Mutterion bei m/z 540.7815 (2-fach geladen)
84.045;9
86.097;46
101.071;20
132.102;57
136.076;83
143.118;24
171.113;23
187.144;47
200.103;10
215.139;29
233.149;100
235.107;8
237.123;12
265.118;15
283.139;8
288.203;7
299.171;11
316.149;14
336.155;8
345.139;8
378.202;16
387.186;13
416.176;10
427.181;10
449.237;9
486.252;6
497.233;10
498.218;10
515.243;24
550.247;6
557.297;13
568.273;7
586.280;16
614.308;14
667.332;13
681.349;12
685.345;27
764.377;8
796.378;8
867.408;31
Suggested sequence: VAQTDVAYTL
Reliability: 99%
Chemical formula: C48H77N11O17; Theoretical neutral mass: 1079.5499 Da; Mass error: -1.3 ppm; Intensity explained: 80%; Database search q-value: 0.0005; Specificity: one end was not made by the enzyme
Fragment annotation:
- 132.102: y1
- 233.149: y2
- 681.349: y6
- 171.113: b2
- 299.171: b3
- 515.243: b5
- 614.308: b6
- 685.345: b7
- 215.139: y2-H2O
- 378.202: y3-H2O
- 449.237: y4-H2O
- 764.377: y7-H2O
- 497.233: b5-H2O
- 498.218: b5-NH3
- 667.332: b7-H2O
- 143.118: a2
- 200.103: int(AQ)
- 235.107: int(AY)
- 237.123: int(YT-CO)
- 265.118: int(YT)
- 316.149: int(TDV)
- 336.155: int(AYT)
- 345.139: int(QTD)
- 387.186: int(TDVA)
- 416.176: int(AQTD)
- 84.045: imm(Q-NH3)
- 86.097: imm(L/I)
- 101.071: imm(Q)
- 136.076: imm(Y)

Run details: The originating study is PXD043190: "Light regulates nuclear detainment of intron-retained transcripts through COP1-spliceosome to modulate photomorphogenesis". The sample is from Arabidopsis thaliana. Conditions of this sample: genotype: DCS1 overexpression (YFP tag); treatment: immunoprecipitation bait DCS1 (YFP tag). The proteins underwent trypsin digestion. Instrument = Orbitrap Fusion; fragmentation = HCD.